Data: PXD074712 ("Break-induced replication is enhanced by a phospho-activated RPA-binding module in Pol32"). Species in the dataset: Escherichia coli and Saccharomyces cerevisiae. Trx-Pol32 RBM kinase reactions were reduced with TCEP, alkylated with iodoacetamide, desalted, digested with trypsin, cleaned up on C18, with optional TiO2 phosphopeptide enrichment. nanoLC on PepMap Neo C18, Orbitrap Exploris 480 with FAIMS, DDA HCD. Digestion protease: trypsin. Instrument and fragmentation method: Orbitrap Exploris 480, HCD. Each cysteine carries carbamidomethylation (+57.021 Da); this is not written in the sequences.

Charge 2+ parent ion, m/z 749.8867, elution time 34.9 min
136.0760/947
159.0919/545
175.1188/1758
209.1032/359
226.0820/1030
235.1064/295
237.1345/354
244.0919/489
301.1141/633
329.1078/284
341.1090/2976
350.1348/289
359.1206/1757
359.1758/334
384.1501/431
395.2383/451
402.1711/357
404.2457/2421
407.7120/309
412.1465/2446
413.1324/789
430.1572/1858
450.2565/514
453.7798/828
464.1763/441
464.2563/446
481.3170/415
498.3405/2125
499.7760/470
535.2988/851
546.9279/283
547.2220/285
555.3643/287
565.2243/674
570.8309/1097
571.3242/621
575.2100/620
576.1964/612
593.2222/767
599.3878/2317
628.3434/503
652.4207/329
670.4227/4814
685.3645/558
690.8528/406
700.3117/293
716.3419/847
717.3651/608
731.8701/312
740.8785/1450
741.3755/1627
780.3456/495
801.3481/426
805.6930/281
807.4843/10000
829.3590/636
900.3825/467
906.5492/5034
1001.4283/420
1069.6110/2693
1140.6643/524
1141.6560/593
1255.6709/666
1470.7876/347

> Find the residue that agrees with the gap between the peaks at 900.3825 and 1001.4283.
That is a gap of 101.0458, so it matches threonine (T) (residue mass 101.0477).

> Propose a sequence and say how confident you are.
ENDAYVHATPLIR - confident

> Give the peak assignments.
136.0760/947 immonium Y
159.0919/545 ?
175.1188/1758 y1
209.1032/359 internal HA
226.0820/1030 b2-H2O
235.1064/295 internal AY
237.1345/354 internal VH
244.0919/489 b2
301.1141/633 internal NDA
329.1078/284 ?
341.1090/2976 b3-H2O
350.1348/289 internal DAY
359.1206/1757 b3
359.1758/334 ?
384.1501/431 ?
395.2383/451 y7-H2O²⁺
402.1711/357 ?
404.2457/2421 y7²⁺
407.7120/309 ?
412.1465/2446 b4-H2O
413.1324/789 b4-NH3
430.1572/1858 b4
450.2565/514 ?
453.7798/828 y8²⁺
464.1763/441 internal NDAY
464.2563/446 ?
481.3170/415 y4-NH3
498.3405/2125 y4
499.7760/470 ?
535.2988/851 ?
546.9279/283 ?
547.2220/285 ?
555.3643/287 ?
565.2243/674 a5
570.8309/1097 y10²⁺
571.3242/621 ?
575.2100/620 b5-H2O
576.1964/612 b5-NH3
593.2222/767 b5
599.3878/2317 y5
628.3434/503 y11²⁺
652.4207/329 y6-H2O
670.4227/4814 y6
685.3645/558 y12²⁺
690.8528/406 ?
700.3117/293 ?
716.3419/847 ?
717.3651/608 ?
731.8701/312 ?
740.8785/1450 prec-H2O²⁺
741.3755/1627 prec-NH3²⁺
780.3456/495 ?
801.3481/426 a7
805.6930/281 ?
807.4843/10000 y7
829.3590/636 b7
900.3825/467 b8
906.5492/5034 y8
1001.4283/420 b9
1069.6110/2693 y9
1140.6643/524 y10
1141.6560/593 ?
1255.6709/666 y11
1470.7876/347 ?

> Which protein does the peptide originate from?
Dihydrolipoyllysine-residue acetyltransferase component of pyruvate dehydrogenase complex (aceF, P06959, Escherichia coli), residues 322 to 334.

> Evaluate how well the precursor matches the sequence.
The expected m/z is 749.8861, making the error +0.8 ppm.

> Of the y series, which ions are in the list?
y1, y4, y5, y6, y7, y8, y9, y10, y11 and y12.

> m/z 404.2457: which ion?
The signal at m/z 404.2457 is annotated y7²⁺: the last 7 residues (HATPLIR), charge 2+.